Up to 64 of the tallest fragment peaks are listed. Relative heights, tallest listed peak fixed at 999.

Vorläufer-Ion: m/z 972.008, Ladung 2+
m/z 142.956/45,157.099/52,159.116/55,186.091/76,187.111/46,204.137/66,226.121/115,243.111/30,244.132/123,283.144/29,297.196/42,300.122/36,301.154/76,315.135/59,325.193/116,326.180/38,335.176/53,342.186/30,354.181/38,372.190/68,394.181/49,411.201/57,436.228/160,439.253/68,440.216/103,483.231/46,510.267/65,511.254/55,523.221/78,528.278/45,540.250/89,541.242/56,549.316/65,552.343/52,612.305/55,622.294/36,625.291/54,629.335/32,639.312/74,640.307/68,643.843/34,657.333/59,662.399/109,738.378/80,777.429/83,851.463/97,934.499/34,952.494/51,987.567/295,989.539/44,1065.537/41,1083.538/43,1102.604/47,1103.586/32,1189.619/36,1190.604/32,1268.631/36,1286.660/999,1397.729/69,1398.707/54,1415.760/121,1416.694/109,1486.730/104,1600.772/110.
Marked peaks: 483.231 [b5-H2O], 510.267 [y4-H2O], 511.254 [y4-NH3], 528.278 [y4], 640.307 [b6-NH3], 657.333 [b6], 1268.631 [y10-H2O], 1286.660 [y10]
Shortlist:
* EAGRSRAHYLHHFSFK - 60%
* something else - 40%
Neutral mass: 1942.001 Da

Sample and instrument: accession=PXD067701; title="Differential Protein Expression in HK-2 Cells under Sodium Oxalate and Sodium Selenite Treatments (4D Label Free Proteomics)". Material from Homo sapiens was analysed. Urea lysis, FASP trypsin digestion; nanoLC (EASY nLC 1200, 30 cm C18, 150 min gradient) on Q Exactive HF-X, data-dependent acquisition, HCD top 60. Sample details: strain: HK-2; material: cells; treatment: sodium oxalate. Digestion: trypsin. For these spectra the fragmentation method was HCD.